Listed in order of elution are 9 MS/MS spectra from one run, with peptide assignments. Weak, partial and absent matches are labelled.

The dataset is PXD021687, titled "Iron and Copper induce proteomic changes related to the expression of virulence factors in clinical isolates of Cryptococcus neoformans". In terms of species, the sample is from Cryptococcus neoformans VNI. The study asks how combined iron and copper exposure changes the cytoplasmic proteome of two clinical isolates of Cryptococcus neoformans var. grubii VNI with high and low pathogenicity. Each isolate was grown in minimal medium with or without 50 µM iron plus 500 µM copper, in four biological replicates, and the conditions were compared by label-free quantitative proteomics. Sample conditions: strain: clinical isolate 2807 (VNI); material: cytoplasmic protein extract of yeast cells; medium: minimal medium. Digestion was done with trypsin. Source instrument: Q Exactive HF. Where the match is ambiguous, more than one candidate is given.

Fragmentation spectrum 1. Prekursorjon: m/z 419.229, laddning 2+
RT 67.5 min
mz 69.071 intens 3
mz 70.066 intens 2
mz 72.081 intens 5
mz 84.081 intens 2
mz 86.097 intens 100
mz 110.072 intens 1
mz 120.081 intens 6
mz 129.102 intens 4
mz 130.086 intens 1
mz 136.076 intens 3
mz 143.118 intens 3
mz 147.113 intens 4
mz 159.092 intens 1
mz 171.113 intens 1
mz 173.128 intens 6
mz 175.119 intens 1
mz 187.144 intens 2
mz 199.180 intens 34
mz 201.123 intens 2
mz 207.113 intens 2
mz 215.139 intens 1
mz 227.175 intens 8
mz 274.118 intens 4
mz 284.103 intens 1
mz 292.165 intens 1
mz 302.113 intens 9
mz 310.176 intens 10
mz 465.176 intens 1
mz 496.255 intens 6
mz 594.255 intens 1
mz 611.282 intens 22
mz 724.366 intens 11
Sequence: unidentified

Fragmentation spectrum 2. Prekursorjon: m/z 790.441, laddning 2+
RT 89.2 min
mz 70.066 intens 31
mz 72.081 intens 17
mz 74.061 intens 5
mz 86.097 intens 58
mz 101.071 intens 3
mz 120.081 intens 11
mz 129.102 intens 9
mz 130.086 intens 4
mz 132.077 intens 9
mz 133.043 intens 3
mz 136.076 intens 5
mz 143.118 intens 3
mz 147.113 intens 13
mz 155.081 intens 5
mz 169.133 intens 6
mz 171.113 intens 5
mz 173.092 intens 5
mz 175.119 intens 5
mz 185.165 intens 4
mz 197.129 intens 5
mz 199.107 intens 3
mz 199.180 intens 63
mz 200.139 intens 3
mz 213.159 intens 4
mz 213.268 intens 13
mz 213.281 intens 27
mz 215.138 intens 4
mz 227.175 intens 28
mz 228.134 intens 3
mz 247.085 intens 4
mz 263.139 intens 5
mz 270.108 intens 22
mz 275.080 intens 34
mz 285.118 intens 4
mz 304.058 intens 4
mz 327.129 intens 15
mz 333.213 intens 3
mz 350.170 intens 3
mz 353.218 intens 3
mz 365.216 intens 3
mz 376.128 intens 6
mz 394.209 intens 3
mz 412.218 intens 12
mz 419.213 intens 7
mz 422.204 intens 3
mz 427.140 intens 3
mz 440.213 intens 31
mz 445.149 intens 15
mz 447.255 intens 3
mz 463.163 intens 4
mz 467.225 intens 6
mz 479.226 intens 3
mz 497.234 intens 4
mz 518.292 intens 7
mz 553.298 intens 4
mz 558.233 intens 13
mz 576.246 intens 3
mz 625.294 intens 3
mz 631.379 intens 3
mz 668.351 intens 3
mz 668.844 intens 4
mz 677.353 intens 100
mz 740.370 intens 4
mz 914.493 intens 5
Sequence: no peptide assigned

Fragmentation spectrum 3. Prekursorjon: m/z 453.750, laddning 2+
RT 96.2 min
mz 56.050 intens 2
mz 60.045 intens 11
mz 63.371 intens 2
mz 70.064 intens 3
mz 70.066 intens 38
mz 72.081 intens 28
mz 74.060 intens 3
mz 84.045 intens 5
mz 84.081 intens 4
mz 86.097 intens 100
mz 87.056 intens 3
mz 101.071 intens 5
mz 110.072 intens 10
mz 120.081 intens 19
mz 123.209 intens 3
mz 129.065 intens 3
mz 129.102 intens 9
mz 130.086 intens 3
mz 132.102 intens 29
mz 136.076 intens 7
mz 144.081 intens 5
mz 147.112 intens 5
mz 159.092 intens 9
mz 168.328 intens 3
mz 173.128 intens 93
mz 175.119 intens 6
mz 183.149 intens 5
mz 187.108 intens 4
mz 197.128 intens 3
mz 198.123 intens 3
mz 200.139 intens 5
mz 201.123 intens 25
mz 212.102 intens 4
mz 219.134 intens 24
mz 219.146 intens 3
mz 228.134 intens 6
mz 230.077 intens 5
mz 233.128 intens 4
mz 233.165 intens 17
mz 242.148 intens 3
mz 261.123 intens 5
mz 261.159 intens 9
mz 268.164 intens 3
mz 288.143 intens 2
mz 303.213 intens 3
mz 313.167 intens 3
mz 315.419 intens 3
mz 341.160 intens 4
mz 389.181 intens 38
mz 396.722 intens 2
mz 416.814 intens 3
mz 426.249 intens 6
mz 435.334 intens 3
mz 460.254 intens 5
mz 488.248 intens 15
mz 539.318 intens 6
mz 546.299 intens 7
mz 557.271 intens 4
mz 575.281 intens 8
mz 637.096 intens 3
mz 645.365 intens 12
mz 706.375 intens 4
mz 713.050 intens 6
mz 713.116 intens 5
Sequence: no reliable match

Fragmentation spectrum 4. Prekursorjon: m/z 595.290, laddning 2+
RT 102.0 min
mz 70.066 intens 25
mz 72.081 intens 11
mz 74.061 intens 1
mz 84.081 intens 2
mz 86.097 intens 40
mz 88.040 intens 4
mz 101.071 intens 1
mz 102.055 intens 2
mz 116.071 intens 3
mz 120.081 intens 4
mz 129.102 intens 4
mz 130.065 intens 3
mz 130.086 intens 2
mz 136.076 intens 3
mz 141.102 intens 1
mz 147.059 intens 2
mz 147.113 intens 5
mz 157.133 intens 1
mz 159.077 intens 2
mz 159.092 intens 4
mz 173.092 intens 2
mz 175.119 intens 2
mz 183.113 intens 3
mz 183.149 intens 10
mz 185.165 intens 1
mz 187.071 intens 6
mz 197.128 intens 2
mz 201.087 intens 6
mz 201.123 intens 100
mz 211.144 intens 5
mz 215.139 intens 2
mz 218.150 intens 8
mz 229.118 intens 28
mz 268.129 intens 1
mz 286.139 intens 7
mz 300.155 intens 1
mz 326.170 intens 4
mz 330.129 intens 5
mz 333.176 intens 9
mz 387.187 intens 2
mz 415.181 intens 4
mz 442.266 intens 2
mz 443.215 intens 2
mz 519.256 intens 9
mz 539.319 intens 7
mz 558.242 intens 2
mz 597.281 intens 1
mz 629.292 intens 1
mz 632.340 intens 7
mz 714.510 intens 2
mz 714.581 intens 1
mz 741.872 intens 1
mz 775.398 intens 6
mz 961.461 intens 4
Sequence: unassigned

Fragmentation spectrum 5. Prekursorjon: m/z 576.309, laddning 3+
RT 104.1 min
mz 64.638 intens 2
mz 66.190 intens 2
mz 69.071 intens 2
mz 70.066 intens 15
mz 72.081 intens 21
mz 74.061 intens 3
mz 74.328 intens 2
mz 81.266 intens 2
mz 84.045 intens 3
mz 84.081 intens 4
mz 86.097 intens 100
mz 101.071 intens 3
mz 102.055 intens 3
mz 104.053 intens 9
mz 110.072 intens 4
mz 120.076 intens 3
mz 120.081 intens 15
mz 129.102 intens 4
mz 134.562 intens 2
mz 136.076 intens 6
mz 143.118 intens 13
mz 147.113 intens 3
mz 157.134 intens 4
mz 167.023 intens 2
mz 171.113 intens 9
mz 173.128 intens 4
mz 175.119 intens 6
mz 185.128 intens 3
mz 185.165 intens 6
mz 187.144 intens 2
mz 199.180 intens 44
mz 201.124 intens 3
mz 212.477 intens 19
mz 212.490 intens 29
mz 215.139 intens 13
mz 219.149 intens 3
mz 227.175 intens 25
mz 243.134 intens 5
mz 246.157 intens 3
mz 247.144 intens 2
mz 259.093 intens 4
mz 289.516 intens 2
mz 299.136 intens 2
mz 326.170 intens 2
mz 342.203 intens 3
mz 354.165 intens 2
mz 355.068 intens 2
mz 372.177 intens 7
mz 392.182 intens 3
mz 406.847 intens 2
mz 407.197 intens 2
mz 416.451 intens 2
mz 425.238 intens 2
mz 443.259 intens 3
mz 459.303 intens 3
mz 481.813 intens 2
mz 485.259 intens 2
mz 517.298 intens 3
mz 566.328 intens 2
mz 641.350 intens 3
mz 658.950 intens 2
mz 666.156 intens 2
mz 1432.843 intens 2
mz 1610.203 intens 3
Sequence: unknown

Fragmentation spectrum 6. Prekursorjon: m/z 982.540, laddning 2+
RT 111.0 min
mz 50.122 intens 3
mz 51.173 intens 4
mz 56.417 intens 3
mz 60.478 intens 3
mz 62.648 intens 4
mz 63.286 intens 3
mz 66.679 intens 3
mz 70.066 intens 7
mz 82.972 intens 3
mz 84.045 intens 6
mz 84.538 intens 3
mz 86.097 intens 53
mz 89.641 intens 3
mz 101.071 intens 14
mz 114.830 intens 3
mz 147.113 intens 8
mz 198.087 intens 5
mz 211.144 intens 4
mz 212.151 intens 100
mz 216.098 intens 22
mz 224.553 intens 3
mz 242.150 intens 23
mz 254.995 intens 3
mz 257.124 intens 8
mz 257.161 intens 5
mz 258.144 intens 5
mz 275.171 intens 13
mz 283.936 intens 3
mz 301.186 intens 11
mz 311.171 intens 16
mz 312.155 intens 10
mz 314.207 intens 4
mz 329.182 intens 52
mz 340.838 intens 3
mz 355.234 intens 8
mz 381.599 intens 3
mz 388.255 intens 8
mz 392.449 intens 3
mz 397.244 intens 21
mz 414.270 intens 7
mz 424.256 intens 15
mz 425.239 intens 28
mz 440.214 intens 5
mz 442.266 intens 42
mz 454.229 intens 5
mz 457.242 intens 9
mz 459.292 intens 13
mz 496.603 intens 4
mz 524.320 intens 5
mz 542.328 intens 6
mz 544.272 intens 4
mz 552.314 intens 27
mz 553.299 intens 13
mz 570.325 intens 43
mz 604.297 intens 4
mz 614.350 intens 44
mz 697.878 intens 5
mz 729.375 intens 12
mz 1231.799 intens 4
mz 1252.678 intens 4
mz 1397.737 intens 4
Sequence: unknown

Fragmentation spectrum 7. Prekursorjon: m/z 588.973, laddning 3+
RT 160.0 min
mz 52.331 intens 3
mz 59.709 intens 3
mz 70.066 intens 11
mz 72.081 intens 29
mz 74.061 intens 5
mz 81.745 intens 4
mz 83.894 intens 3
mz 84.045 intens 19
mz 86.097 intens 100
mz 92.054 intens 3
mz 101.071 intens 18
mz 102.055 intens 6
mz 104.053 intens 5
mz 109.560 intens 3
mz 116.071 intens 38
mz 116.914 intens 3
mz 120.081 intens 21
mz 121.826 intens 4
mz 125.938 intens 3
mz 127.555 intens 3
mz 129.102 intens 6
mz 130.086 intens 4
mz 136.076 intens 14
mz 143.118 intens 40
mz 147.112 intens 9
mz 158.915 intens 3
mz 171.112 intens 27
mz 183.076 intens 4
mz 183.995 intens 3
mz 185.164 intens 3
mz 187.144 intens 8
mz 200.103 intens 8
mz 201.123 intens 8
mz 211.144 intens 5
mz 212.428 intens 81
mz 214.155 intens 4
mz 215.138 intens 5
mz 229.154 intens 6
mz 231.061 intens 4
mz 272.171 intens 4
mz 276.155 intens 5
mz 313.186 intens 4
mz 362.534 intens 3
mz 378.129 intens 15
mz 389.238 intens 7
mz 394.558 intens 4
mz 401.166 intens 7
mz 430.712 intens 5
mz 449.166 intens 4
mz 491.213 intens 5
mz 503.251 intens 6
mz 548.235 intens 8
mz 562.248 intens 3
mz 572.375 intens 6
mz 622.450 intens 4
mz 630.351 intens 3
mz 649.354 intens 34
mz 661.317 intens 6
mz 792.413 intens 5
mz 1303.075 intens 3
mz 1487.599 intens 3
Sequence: not identified

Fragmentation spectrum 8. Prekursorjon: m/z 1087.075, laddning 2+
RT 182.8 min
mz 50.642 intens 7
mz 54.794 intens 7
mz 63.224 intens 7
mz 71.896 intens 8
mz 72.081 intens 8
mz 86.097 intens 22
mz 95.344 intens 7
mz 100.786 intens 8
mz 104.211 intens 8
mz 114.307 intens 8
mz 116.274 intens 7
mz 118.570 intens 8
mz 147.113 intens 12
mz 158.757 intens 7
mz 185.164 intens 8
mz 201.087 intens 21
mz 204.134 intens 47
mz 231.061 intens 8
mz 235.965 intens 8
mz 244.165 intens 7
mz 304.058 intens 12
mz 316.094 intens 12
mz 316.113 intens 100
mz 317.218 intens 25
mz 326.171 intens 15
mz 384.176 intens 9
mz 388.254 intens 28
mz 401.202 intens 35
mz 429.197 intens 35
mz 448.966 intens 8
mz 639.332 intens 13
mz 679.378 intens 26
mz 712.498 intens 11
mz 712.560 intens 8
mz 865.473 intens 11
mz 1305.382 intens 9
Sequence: EATAC[+57.0215]PAEILRQPGFLSKGK - uncertain
Fragment ions:
- imm L/I, 86.097
- y1, 147.113
- b2, 201.087
- y2, 204.134

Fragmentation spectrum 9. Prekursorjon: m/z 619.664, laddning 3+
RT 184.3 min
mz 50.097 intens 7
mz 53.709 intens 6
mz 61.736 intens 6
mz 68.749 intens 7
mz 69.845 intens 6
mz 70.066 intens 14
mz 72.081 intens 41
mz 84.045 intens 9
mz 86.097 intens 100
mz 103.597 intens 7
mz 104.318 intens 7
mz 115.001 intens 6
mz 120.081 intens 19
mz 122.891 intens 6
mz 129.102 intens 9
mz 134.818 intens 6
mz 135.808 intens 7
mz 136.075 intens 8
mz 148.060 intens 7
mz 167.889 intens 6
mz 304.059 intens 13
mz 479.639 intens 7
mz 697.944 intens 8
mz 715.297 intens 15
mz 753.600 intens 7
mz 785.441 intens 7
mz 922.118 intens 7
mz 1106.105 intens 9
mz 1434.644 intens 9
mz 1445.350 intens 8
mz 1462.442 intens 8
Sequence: no confident match